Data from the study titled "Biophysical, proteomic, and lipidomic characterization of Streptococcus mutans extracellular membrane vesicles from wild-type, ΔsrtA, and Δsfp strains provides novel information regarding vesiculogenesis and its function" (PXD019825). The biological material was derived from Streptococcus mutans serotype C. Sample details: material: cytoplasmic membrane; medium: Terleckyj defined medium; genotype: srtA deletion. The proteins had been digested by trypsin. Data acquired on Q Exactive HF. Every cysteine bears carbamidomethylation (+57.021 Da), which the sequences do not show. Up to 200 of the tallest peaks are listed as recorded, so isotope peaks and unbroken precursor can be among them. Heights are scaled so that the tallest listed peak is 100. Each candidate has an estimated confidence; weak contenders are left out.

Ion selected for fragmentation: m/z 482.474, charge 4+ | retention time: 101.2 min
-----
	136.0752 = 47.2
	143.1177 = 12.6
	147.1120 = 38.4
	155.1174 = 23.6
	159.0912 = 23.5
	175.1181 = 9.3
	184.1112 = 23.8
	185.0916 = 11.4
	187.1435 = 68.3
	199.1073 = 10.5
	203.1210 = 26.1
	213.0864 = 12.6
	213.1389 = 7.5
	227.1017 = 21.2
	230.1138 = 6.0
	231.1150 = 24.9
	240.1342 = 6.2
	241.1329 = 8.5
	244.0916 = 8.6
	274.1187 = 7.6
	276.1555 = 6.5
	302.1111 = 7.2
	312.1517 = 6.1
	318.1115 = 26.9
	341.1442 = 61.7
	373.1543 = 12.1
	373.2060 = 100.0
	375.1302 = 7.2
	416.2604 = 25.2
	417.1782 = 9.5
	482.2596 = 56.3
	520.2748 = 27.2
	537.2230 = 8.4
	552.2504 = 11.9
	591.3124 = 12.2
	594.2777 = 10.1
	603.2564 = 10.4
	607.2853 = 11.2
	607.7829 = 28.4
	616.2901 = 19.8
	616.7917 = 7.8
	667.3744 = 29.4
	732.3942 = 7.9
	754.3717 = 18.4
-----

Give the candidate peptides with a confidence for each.
1) VMADWVPDQMYAFPEK - secure

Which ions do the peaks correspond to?
147.1120: y1 | 276.1555: y2 | 373.2060: y3 | 520.2748: y4 | 591.3124: y5 | 754.3717: y6 | 231.1150: b2 | 417.1782: b4 | 603.2564: b5 | 203.1210: a2 | 185.0916: internal-PD-CO | 199.1073: internal-PE-CO | 213.0864: internal-PD | 227.1017: internal-PE | 244.0916: internal-DQ | 274.1187: internal-DW-CO | 302.1111: internal-DW | 312.1517: internal-VPD | 318.1115: internal-MAD | 341.1442: internal-PDQ | 375.1302: internal-DQM | 136.0752: Imm-Y | 159.0912: Imm-W

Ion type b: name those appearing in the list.
b2, b4 and b5.

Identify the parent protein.
Glucosyltransferase-I (gtfB, P08987), residues 926 to 941.

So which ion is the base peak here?
m/z: 373.2060 | Ion: y3 | Description: the last 3 residues (PEK), charge 1+